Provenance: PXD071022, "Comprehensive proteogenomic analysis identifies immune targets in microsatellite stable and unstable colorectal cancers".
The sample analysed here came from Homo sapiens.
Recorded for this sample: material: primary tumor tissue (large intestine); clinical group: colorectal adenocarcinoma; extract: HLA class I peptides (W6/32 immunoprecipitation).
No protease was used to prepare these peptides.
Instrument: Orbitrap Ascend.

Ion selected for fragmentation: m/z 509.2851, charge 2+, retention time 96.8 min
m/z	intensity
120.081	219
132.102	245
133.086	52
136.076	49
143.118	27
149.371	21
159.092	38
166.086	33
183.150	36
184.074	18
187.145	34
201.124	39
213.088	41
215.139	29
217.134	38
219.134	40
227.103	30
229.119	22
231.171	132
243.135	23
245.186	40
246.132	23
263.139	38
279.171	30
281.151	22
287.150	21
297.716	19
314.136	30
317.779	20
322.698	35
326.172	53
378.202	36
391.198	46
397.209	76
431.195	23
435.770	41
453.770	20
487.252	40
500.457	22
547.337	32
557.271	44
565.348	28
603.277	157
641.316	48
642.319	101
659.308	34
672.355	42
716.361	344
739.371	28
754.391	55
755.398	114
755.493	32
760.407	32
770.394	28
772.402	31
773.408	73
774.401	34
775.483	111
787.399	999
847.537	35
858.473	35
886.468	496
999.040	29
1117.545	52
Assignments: y1 at 132.102, y2 at 231.171, b3 at 391.198, b5 at 603.277, b6 at 716.361, b7 at 787.399, b8 at 886.468, b2-NH3 at 227.103, a8 at 858.473, DL-CO internal at 201.124, PD internal at 213.088, DL internal at 229.119, PDL internal at 326.172, PDLA internal at 397.209, Imm-F at 120.081
Candidate sequences:
1. KDFPDLAVL 0.98
Formula: C48H76N10O14
Precursor error: +1.4 ppm
Intensity explained: 61%
Bond coverage: 5 of 8
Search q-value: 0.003
Protein match: ADP-ribosylation factor-binding protein GGA2 (GGA2, Q9UJY4)
Protein positions: 602-610
Organism: Homo sapiens
Observed mass: 1016.556 Da
Residues whose order the peaks leave open: K1-F3, P4-D5